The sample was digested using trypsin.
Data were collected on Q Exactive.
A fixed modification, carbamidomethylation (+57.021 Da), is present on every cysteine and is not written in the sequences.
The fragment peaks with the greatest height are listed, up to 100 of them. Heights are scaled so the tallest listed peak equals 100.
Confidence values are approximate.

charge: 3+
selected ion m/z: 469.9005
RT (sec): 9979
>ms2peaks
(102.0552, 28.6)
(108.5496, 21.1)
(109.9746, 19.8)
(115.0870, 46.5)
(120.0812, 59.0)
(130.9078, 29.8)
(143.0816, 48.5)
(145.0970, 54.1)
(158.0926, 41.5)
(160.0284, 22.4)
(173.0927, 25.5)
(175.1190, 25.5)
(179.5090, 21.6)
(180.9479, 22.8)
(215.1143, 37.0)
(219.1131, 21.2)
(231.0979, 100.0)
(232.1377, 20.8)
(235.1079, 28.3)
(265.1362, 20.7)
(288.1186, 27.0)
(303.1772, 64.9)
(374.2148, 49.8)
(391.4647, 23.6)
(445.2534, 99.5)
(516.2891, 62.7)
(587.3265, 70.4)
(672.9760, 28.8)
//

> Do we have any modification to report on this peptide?
Negative.

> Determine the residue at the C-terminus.
Arginine, i.e. R.

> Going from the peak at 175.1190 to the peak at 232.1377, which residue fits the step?
The gap amounts to 57.0187; the matching residue is glycine (G) at residue mass 57.0215.

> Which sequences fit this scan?
TADFASEVAAAAAGR (confidence 99%)

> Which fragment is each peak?
445.25: y5
587.33: y7
303.18: y3
516.29: y6
120.08: immonium F
145.10: a2
374.21: y4
143.08: AA internal
115.09: AA-CO internal
158.09: y1-NH3
215.11: y2-NH3
102.06: immonium E
288.12: b3
173.09: b2
175.12: y1
219.11: FA internal
232.14: y2

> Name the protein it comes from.
Elongation factor Ts (tsf, Q7WJ93), residues 277 to 291.

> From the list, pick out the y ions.
y1, y2, y3, y4, y5, y6 and y7.

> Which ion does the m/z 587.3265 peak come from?
For m/z 587.3265, the assignment is y7: the last 7 residues (AAAAAGR), charge 1+.